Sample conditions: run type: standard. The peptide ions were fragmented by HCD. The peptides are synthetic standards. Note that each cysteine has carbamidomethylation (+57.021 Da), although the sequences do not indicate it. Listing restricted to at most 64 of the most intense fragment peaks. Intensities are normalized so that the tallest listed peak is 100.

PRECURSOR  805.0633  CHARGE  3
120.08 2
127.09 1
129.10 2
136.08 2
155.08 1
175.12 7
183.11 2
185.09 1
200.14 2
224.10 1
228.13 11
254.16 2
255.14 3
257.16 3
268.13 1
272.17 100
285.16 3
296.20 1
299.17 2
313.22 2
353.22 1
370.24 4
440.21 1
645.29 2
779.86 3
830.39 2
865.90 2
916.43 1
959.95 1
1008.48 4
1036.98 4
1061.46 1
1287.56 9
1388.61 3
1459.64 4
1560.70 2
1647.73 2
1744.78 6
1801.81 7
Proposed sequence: AGVLGPSTATPECTARGASLEDPR (90%)
PTMs: only the fixed ones
Formula: C99H165N31O37S
Calculated mass: 2412.1703 Da
Measured neutral mass: 2412.168 Da
Residues whose order the peaks leave open: A1-V3, P11-D22
Assignments: 127.09 = int. GP-CO | 155.08 = int. GP | 175.12 = y1 | 185.09 = int. PS | 200.14 = a3 | 228.13 = b3 | 254.16 = y2-H2O | 255.14 = y2-NH3 | 272.17 = y2 | 779.86 = y14^2+ | 830.39 = y15^2+ | 865.90 = y16^2+ | 916.43 = y17^2+ | 959.95 = y18^2+ | 1008.48 = y19^2+ | 1036.98 = y20^2+